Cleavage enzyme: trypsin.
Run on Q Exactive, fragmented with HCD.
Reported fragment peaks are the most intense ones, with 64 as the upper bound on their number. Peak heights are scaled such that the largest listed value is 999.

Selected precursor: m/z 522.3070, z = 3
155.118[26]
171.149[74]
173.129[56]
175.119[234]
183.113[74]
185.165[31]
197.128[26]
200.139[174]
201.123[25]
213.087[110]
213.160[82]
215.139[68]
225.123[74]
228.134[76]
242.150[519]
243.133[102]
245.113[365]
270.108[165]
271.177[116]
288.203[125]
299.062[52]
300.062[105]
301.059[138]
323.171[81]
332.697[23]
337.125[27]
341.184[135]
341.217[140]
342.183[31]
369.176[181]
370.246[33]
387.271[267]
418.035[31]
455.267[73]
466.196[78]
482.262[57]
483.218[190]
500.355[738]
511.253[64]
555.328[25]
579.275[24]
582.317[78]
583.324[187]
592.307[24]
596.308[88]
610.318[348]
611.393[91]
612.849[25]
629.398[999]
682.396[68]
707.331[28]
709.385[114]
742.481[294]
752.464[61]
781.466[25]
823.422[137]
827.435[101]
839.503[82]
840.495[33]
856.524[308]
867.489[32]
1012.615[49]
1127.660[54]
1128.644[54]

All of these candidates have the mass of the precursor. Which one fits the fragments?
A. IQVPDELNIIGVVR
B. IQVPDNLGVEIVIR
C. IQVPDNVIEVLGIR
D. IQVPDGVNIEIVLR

The peptide is IQVPDGVNIEIVLR (D).

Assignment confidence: confident, 99%
Identified fragments: {"y1": 175.119, "y2": 288.203, "y3": 387.271, "y4": 500.355, "y5": 629.398, "y6": 742.481, "y7": 856.524, "y9": 1012.615, "y11++": 612.849, "b2": 242.150, "b3": 341.217, "b6": 610.318, "b7": 709.385, "y2-NH3": 271.177, "y3-NH3": 370.246, "y5-H2O": 611.393, "y7-NH3": 839.503, "b2-NH3": 225.123, "b6-H2O": 592.307, "internal IV-CO": 185.165, "internal VP": 197.128, "internal QV-CO": 200.139, "internal PD": 213.087, "internal IV": 213.160, "internal IE-CO": 215.139, "internal QV": 228.134, "internal IE": 243.133, "internal PDG": 270.108, "internal VPDG": 369.176, "internal PDGVN": 483.218}